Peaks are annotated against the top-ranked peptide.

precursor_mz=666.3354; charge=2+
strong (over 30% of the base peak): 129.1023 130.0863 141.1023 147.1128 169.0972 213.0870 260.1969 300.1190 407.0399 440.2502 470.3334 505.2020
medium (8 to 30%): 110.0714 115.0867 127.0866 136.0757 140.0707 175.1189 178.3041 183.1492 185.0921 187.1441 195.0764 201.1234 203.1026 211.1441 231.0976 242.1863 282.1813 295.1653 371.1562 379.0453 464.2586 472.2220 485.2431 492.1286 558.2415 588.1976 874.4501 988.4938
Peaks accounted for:
y1-H2O+: 129.10
y1-NH3+: 130.09
y1+: 147.11
a2+: 203.10
b2-H2O+: 213.09
b2+: 231.10
y2-H2O+: 242.19
y2+: 260.20
y4+: 470.33
y8+: 874.45
y9+: 988.49
Best hit: ETINSSDDPILK (high, 99%)
PTMs: none
Calculated monoisotopic mass: 1330.6616 Da
Precursor mass error: -4.0 ppm
Intensity explained: 38%
Bonds covered: 6 of 11
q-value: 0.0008
Protein: Vinculin (O3P69_016354, A0AAW0TDW0)
Position in protein: 59-70
Species: Scylla paramamosain
Measured neutral mass: 1330.656 Da

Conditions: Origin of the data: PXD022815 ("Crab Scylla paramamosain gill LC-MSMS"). The sample under study is from Scylla paramamosain. Digestion protease: trypsin. Recorded with HCD fragmentation (instrument: Orbitrap Fusion Lumos).